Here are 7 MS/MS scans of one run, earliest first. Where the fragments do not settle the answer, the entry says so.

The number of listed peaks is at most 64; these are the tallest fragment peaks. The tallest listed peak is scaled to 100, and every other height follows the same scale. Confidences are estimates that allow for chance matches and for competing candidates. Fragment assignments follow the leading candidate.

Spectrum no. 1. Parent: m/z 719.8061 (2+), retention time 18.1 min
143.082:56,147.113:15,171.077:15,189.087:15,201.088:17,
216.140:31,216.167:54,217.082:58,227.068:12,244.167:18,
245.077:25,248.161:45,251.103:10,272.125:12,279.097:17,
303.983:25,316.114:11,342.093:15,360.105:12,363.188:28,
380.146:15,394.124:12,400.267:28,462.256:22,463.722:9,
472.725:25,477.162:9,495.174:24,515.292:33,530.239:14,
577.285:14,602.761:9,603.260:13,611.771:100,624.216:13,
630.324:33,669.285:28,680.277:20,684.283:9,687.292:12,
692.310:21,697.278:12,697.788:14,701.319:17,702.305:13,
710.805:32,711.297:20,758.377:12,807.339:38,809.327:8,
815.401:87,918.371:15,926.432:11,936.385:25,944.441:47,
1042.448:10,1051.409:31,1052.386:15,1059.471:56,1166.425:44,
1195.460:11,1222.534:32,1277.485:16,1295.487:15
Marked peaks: 147.113 = y1; 244.167 = y2; 400.267 = y3; 515.292 = y4; 630.324 = y5; 758.377 = y6; 815.401 = y7; 944.441 = y8; 472.725 = y8^2; 1059.471 = y9; 530.239 = y9^2; 1222.534 = y10; 611.771 = y10^2; 669.285 = y11^2; 217.082 = b2; 380.146 = b3; 495.174 = b4; 624.216 = b5; 1195.460 = b10; 926.432 = y8-H2O; 463.722 = y8-H2O^2; 1042.448 = y9-NH3; 602.761 = y10-H2O^2; 603.260 = y10-NH3^2; 477.162 = b4-H2O; 189.087 = a2; 710.805 = precursor-H2O^2; 711.297 = precursor-NH3^2; 227.068 = internal DE-H2O; 245.077 = internal DE; 251.103 = internal DY-CO; 279.097 = internal DY; 394.124 = internal DYD
Match: TDYDEGQDDRPK
Confidence: very strong
Matched intensity: 56% | From protein: Fibrinogen beta chain (FGB, P02676) | Residues: 4-15 | Stretches of unproven order: none

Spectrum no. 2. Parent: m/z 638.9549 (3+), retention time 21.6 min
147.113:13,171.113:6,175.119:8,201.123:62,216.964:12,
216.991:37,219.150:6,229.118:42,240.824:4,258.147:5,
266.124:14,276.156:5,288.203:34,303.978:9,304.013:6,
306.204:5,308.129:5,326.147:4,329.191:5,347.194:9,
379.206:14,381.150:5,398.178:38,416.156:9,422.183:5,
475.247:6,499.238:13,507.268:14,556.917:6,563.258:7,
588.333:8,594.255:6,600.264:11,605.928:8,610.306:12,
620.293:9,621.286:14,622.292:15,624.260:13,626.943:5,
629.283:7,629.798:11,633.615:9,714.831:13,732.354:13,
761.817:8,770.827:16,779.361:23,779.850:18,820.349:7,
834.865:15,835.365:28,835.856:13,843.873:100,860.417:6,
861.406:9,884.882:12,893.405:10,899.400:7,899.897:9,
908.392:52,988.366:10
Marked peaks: 147.113 = y1; 276.156 = y2; 347.194 = y3; 475.247 = y4; 588.333 = y5; 714.831 = y11^2; 779.361 = y12^2; 843.873 = y13^2; 908.392 = y14^2; 605.928 = y14^3; 229.118 = b2; 820.349 = b13^2; 884.882 = b14^2; 258.147 = y2-H2O; 770.827 = y12-NH3^2; 834.865 = y13-H2O^2; 835.365 = y13-NH3^2; 899.400 = y14-H2O^2; 899.897 = y14-NH3^2; 201.123 = a2; 379.206 = internal HLQ
Match: VEEEEERC[+57.0215]Q[+0.9840]HLQAEK
Confidence: strong
Matched intensity: 50% | From protein: Myosin-9 (MYH9, F1MQ37) | Residues: 924-938 | Stretches of unproven order: E5-H10

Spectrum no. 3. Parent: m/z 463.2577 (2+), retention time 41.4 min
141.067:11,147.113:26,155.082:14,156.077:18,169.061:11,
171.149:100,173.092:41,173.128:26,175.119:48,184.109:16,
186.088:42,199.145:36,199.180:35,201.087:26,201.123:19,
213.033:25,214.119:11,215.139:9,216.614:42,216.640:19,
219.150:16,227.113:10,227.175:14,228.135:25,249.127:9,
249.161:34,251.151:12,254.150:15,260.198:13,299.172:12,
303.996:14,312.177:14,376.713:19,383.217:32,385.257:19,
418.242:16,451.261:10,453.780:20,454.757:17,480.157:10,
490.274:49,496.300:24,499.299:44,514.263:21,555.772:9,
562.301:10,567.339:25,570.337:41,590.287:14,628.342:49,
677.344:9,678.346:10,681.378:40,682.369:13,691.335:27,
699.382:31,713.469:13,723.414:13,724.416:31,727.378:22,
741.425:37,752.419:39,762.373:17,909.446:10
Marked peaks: 156.077 = y1; 227.113 = y2; 214.119 = y4^2; 514.263 = y5; 727.378 = y7; 199.145 = b2; 171.149 = a2
Match: VVNVSSLAH
Confidence: weak

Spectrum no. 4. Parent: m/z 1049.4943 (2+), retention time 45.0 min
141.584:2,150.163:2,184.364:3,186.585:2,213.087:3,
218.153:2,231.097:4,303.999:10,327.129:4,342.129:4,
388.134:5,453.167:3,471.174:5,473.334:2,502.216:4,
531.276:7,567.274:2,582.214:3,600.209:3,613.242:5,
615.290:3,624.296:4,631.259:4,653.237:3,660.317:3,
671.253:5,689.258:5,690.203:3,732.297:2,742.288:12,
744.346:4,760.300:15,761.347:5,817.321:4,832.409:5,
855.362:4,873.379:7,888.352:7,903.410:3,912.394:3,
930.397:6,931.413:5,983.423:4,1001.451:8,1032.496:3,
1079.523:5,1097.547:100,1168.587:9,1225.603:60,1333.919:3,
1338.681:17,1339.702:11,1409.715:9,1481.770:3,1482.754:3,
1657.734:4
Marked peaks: 531.276 = y5; 660.317 = y6; 832.409 = y8; 1097.547 = y11; 1168.587 = y12; 1225.603 = y13; 1338.681 = y14; 1409.715 = y15; 388.134 = b3; 689.258 = b6; 760.300 = b7; 873.379 = b8; 930.397 = b9; 1001.451 = b10; 744.346 = y7-NH3; 1079.523 = y11-H2O; 471.174 = b4-H2O; 600.209 = b5-H2O; 671.253 = b6-H2O; 742.288 = b7-H2O; 855.362 = b8-H2O; 912.394 = b9-H2O; 983.423 = b10-H2O; 231.097 = a2; 567.274 = internal PPAATE
Match: EEETEAAIGAPPAATEGPETK
Confidence: strong
Matched intensity: 72% | From protein: Transcription intermediary factor 1-beta (TRIM28, E1BJG5) | Residues: 558-578 | Stretches of unproven order: T4-A6, P11-A13, A14-T15, G17-K21

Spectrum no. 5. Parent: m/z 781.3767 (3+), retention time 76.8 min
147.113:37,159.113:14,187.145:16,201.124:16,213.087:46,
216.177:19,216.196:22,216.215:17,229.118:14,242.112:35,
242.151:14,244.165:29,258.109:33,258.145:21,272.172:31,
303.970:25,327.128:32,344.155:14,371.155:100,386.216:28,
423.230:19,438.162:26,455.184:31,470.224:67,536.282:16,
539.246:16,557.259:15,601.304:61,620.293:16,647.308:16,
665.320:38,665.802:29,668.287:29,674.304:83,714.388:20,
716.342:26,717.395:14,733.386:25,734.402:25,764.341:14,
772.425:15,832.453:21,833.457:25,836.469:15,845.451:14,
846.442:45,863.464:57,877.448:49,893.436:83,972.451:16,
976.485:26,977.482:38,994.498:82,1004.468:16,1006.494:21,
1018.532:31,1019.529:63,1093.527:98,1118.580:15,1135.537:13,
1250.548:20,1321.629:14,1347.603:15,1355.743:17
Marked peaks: 147.113 = y1; 536.282 = y4; 665.320 = y5; 893.436 = y7; 1135.537 = y9; 1250.548 = y10; 1347.603 = y11; 674.304 = y11^2; 242.151 = b2; 863.464 = b7; 994.498 = b8; 258.145 = y2-NH3; 647.308 = y5-H2O; 1004.468 = y8-NH3; 665.802 = y11-NH3^2; 717.395 = b6-NH3; 845.451 = b7-H2O; 846.442 = b7-NH3; 423.230 = b7-H2O^2; 976.485 = b8-H2O; 977.482 = b8-NH3; 716.342 = b12-NH3^2; 327.128 = internal PDN
Match: QLLHLEEMPDNQLDENFQK with an M+1 precursor
Confidence: very strong
Matched intensity: 39% | From protein: GB1/RHD3-type G domain-containing protein (LOC507055, A0AAF6DMA1) | Residues: 290-308 | Stretches of unproven order: Q1-L2, L3-E7, N11-Q12, L13-D14, N16-Q18

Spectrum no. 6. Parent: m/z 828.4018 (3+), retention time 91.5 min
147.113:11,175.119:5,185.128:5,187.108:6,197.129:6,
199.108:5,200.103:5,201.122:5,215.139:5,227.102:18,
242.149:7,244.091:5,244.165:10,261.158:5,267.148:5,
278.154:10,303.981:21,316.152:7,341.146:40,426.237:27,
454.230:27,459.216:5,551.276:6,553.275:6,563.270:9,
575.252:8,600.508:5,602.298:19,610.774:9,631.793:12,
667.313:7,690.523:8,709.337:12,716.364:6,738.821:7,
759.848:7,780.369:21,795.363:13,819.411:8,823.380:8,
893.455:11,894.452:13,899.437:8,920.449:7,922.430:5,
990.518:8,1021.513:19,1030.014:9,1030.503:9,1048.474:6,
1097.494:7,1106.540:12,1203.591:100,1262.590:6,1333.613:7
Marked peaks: 147.113 = y1; 278.154 = y2; 709.337 = y6; 780.369 = y7; 893.455 = y8; 1021.513 = y10; 899.437 = b8; 1262.590 = b11; 631.793 = b11^2; 1333.613 = b12; 667.313 = b12^2; 759.848 = b14^2; 795.363 = b15^2; 1203.591 = y12-NH3; 602.298 = y12-NH3^2; 185.128 = internal AL; 199.108 = internal PE-CO; 200.103 = internal AQ; 227.102 = internal PE; 242.149 = internal GAL; 894.452 = y8 M+1
Match: LPEFGHFASFEAQGALANM[+15.9949]AVMK with an M+1 precursor
Confidence: moderate
Also possible: LPEFGHFASFEAQGALANMAVM[+15.9949]K with an M+1 precursor - very weak
The peaks do not settle the modification site.

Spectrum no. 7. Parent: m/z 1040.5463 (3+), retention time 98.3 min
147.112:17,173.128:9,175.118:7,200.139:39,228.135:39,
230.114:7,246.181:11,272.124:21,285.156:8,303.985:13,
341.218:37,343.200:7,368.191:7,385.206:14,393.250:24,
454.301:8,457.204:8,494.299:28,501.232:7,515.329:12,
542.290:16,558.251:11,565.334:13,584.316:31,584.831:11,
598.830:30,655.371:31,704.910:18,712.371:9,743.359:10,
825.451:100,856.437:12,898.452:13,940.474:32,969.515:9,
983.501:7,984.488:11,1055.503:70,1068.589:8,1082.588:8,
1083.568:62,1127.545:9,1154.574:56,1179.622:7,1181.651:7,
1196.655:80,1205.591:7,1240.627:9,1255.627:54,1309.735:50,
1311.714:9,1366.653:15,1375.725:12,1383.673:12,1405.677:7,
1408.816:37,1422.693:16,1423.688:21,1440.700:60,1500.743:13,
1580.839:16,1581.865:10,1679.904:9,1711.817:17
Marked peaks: 147.112 = y1; 246.181 = y2; 393.250 = y3; 494.299 = y4; 565.334 = y5; 825.451 = y7; 940.474 = y8; 1055.503 = y9; 1154.574 = y10; 1255.627 = y11; 1383.673 = y12; 1440.700 = y13; 1711.817 = y16; 228.135 = b2; 341.218 = b3; 454.301 = b4; 1083.568 = b9; 542.290 = b9^2; 1196.655 = b10; 598.830 = b10^2; 1309.735 = b11; 655.371 = b11^2; 1408.816 = b12; 704.910 = b12^2; 1580.839 = b14; 1366.653 = y12-NH3; 1422.693 = y13-H2O; 1179.622 = b10-NH3; 200.139 = a2; 230.114 = internal QT; 272.124 = internal VGD; 285.156 = internal VGQ; 385.206 = internal LVGD; 501.232 = internal EEGK[+57.0215]; 1423.688 = y13-H2O M+1
Match: NIILEEGK[+57.0215]EILVGDVGQTVDDPYATFVK
Confidence: weak
Also possible: NIILE[+57.0215]EGKEILVGDVGQTVDDPYATFVK - very weak
The peaks do not settle the modification site.

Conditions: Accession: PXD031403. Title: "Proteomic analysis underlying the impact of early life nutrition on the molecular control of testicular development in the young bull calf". Organism(s): Bos taurus. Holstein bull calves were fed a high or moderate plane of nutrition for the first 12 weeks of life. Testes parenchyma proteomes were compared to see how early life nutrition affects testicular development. Recorded for this sample: material: testes parenchyma. Protease: trypsin. Which instrument and fragmentation? Q Exactive and HCD.